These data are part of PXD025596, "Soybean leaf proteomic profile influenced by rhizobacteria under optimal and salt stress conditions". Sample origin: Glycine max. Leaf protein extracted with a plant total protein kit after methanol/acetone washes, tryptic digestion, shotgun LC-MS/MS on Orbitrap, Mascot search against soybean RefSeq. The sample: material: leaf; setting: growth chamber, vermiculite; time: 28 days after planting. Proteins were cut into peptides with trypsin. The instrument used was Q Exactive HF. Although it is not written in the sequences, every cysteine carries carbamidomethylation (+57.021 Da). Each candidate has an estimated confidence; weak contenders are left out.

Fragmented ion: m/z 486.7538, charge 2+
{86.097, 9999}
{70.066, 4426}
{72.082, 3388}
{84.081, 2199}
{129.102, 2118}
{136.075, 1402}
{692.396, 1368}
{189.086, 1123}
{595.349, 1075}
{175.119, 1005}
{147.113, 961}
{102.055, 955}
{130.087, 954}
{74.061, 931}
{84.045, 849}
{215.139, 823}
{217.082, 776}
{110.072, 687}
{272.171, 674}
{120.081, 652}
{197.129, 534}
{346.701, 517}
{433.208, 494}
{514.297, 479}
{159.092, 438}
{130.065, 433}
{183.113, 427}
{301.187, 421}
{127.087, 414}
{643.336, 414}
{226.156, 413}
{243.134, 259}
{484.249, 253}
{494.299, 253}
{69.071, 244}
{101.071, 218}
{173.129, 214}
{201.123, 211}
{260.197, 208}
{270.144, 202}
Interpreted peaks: y1 +R (175.119), y2 +P (272.171), y4 +IE (514.297), y5 +E (643.336), b2 +SE (217.082), a2 (189.086), int(EL-CO) (215.139), int(EL) (243.134), immonium P (70.066), immonium E-H2O (84.045), immonium L/I (86.097), immonium E (102.055)
Candidate: SELEIEPR
Probability correct: 98%
Other contenders: none in contention
PTMs: none | Precursor mass error: +0.7 ppm | Intensity explained: 50% | Bond coverage: 5 of 7 | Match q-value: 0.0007 | Measured neutral mass: 971.493 Da